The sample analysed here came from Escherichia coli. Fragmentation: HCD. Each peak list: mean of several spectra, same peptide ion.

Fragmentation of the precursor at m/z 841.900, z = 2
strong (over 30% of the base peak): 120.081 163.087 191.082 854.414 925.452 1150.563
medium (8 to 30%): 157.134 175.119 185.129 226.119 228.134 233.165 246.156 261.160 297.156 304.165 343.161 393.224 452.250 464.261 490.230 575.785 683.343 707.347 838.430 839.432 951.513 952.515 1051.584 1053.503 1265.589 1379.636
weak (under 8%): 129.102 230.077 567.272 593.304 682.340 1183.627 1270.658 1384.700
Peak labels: y1 +R at 175.119; y2 +A at 246.156; y3 +F at 393.224; y4 +A at 464.261; y5 +E at 593.304; y6 +N at 707.347; y7 +F at 854.414; y8 +A at 925.452; y9 +Q at 1053.503; y10 +P at 1150.563; y10 2+ at 575.785; y11 +D at 1265.589; y12 +N at 1379.636; b1 +[Carbamyl]-F at 191.082; b2 +L at 304.165; y10-NH3 2+ at 567.272; a1 at 163.087; int PQ at 226.119; int LN at 228.134; int ND at 230.077; int PQA at 297.156; int LND at 343.161; immonium F at 120.081
Proposed sequence: [Carbamyl]-FLNDPQAFNEAFAR
Probability: 0.99
Modifications: carbamylation on the N-terminus
Elemental formula: C76H107N21O23
Theoretical neutral mass: 1681.7849 Da
Bond coverage: 13 of 13
Protein match: Catalase-peroxidase (katG, P13029)
Protein positions: 393-406
Residues the ladder does not order: none